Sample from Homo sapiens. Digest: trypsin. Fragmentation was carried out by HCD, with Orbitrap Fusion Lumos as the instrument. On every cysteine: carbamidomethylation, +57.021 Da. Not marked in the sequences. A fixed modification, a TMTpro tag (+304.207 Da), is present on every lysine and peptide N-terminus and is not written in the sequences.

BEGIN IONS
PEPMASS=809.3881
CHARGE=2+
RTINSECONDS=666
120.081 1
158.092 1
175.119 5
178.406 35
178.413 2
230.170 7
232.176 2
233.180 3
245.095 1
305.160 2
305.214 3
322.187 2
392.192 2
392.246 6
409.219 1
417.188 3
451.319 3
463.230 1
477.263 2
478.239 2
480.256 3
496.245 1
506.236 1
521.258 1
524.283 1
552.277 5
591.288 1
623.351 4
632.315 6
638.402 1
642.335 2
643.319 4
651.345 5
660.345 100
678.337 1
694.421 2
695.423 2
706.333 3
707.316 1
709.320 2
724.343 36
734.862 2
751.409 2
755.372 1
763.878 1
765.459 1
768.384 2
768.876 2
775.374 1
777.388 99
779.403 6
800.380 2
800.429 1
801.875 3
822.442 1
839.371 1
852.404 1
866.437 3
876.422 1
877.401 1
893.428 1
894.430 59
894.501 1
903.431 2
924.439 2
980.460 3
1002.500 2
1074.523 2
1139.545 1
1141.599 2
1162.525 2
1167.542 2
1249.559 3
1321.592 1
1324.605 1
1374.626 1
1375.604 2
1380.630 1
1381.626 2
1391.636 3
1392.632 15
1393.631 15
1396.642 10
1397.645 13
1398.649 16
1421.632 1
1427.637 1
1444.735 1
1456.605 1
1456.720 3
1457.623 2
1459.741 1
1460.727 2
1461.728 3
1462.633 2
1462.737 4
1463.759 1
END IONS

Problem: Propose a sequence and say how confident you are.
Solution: SCVQDPM[Oxidation]ASFR
Estimated probability: 0.99

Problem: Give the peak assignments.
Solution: 120.08 is F immonium, 158.09 is y1-17, 175.12 is y1, 305.16 is y2-17, 305.21 is cleaved tag, 322.19 is y2, 392.19 is y3-17, 392.25 is b1, 409.22 is y3, 463.23 is y4-17, 480.26 is y4, 524.28 is a2, 552.28 is b2, 623.35 is a3, 651.35 is b3, 660.35 is y6-64, 706.33 is y6-18, 707.32 is y6-17, 724.34 is y6, 751.41 is a4, 775.37 is y7-64, 777.39 is precursor-64^2, 779.40 is b4, 800.38 is precursor-18^2, 839.37 is y7, 866.44 is a5, 876.42 is b5-18, 877.40 is b5-17, 894.43 is b5, 903.43 is y8-64, 1002.50 is y9-64, 1074.52 is b7-64, 1162.53 is y10-64

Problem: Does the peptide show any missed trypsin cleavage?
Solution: Count: 0.

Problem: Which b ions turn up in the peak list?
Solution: b1, b2, b3, b4 and b5.